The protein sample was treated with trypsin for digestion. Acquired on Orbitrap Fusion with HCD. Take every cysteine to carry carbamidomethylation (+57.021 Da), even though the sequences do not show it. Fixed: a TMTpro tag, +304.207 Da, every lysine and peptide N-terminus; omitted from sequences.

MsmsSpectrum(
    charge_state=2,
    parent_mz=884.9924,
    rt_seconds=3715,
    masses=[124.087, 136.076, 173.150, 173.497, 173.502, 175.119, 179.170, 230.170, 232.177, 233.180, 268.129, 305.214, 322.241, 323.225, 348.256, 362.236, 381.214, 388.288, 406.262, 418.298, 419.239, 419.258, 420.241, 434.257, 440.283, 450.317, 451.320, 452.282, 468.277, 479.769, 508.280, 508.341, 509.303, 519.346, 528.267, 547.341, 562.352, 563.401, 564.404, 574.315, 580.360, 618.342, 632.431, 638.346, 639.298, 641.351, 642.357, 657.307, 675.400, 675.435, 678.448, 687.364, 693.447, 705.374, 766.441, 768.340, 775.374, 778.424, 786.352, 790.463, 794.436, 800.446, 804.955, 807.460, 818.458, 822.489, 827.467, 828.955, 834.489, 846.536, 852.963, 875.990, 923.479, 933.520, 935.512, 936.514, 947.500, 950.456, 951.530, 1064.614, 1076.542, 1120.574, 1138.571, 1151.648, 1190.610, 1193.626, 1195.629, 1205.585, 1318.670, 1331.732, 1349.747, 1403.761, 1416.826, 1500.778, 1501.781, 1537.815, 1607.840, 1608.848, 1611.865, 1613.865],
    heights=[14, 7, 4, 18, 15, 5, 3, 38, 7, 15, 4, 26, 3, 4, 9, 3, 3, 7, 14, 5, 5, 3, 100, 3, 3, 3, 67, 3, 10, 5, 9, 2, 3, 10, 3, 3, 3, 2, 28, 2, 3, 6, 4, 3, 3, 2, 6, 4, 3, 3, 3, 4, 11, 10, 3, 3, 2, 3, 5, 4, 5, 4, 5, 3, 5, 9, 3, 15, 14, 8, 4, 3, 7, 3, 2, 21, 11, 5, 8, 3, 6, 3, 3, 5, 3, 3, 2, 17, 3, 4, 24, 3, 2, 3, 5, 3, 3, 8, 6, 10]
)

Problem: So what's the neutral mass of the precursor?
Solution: 1767.970 Da, i.e. (m/z − 1.00728) × 2.

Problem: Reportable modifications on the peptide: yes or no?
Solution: None to report.

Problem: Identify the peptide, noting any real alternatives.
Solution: DPTSLEEEIK (very high, 99%)

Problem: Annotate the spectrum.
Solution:
305.214  intact tag
420.241  b1
451.320  y1
528.267  internal PTSLE
564.404  y2
618.342  b3
657.307  internal PTSLEE
675.435  y3-H2O
687.364  b4-H2O
693.447  y3
705.374  b4
790.463  a5
800.446  b5-H2O
818.458  b5
822.489  y4
875.990  prec-H2O^2
933.520  y5-H2O
947.500  b6
951.530  y5
1064.614  y6
1076.542  b7
1151.648  y7
1205.585  b8
1318.670  b9
1331.732  y9-H2O
1349.747  y9

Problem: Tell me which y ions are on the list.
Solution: y1, y2, y3, y4, y5, y6, y7 and y9.

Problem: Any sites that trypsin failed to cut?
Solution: Missed sites: 0.

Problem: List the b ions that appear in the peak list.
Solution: b1, b3, b4, b5, b6, b7, b8 and b9.